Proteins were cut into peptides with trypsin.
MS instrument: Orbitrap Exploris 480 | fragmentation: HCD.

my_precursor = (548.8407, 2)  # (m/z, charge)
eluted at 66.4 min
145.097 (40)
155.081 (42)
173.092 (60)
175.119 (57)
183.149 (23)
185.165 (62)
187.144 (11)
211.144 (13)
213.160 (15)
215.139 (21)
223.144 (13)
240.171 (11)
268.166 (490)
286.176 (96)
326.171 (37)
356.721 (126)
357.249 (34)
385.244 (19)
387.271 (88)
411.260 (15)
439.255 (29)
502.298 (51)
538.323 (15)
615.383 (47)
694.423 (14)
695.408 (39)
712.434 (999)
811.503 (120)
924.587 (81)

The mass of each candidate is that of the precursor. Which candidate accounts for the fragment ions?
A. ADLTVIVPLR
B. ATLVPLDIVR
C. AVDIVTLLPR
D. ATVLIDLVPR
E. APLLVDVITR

ATLVPLDIVR (B). Matched b and y ions per candidate: 2 for A, 11 for B, 2 for C, 6 for D and 1 for E.

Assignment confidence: 99%
Assigned peaks: a2 145.10 | b2-H2O 155.08 | b2 173.09 | y1 175.12 | int. PL-CO 183.15 | int. LV-CO 185.17 | int. TL-CO 187.14 | int. PL 211.14 | int. LV 213.16 | int. TL 215.14 | b3-H2O 268.17 | b3 286.18 | int. PLD 326.17 | y6++ 356.72 | a4 357.25 | b4 385.24 | y3 387.27 | int. TLVP 411.26 | int. PLDI 439.26 | y4 502.30 | int. PLDIV 538.32 | y5 615.38 | y6-H2O 694.42 | y6-NH3 695.41 | y6 712.43 | y7 811.50 | y8 924.59